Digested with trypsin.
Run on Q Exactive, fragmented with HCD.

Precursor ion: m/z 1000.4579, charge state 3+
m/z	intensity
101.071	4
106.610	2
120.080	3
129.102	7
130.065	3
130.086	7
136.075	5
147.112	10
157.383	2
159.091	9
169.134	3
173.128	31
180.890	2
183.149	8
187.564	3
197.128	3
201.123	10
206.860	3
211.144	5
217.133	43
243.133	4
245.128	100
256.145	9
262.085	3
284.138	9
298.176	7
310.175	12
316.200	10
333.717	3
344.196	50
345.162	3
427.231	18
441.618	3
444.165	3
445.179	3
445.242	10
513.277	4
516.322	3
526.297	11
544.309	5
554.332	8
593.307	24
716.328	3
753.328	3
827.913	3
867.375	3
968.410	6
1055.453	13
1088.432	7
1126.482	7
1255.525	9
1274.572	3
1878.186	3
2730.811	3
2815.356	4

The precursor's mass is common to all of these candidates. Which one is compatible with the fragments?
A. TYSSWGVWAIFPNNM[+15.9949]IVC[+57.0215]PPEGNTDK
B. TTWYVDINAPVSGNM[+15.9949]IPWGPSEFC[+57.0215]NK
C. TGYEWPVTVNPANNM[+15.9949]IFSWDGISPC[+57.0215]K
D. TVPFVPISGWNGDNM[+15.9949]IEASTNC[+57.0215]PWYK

Best fit: D
Matching b and y ions: 1 for A, 1 for B, 1 for C and 13 for D.

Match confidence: almost certain
Ion assignments: imm F (120.080), y1-H2O (129.102), y1-NH3 (130.086), imm Y (136.075), y1 (147.112), imm W (159.091), a2 (173.128), b2 (201.123), b3 (298.176), y2 (310.175), int(VPF) (344.196), b4-H2O (427.231), int(C[+57.0215]PW) (444.165), int(SGWN) (445.179), b4 (445.242), b5-H2O (526.297), b5 (544.309), int(PFVPI) (554.332), y4 (593.307), y5 (753.328), y6 (867.375), y7 (968.410), y8 (1055.453), y9 (1126.482), y10 (1255.525)